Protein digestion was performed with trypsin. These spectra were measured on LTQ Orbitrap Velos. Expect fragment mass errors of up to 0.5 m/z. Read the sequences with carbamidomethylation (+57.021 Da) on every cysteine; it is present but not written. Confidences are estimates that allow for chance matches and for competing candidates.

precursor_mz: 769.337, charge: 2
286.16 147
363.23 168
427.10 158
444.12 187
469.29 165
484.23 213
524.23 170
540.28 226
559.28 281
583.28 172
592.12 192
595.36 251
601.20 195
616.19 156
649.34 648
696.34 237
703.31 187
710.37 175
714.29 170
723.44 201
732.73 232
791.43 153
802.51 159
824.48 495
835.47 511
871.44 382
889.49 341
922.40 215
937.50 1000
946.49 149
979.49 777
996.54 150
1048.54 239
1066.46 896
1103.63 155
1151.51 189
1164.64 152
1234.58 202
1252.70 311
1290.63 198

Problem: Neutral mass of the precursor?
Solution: 1536.659 Da, calculated as (m/z − 1.00728) × 2.

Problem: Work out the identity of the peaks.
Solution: b3 at 286.16, y3 at 363.23, b5 at 559.28, y5 at 592.12, b6 at 616.19, y6 at 649.34, b7 at 703.31, y7 at 835.47, b8-H2O at 871.44, b8 at 889.49, y8 at 922.40, b9 at 946.49, y9 at 979.49, y10-H2O at 1048.54, y10 at 1066.46, y11-H2O at 1234.58, y11 at 1252.70, b12 at 1290.63

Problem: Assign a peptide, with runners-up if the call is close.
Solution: GVEWSGSWGNDDTK (prob. 99%)

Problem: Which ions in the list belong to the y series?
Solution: y3, y5, y6, y7, y8, y9, y10 and y11.